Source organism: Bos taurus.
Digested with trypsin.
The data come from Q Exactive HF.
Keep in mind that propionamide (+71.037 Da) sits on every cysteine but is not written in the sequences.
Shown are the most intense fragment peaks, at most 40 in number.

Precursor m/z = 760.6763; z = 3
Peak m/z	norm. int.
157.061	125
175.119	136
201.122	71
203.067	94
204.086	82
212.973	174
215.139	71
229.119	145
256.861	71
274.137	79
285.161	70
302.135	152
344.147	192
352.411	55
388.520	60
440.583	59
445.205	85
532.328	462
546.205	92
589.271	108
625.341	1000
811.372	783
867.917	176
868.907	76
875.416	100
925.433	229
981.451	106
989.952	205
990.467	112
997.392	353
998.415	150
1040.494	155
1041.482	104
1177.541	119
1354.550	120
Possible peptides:
- SDVEDLPAFEHGGGEDPGPGAAR (confidence 90%)
Formula: C96H142N28O37; Cleavages seen: 8 of 22; From protein: Trafficking protein particle complex subunit 12 (TRAPPC12, A6QLC8); Position in protein: 150-172; Species: Bos taurus; Precursor neutral mass: 2279.007 Da
Marked peaks: 625.341 y7 | 811.372 y17^2 | 925.433 y19^2 | 989.952 y20^2 | 344.147 internal DVE | 867.917 y18^2 | 302.135 b3 | 229.119 internal VE | 175.119 y1 | 1177.541 y13 | 589.271 y13^2 | 203.067 b2 | 546.205 b5 | 274.137 a3 | 201.122 internal VE-28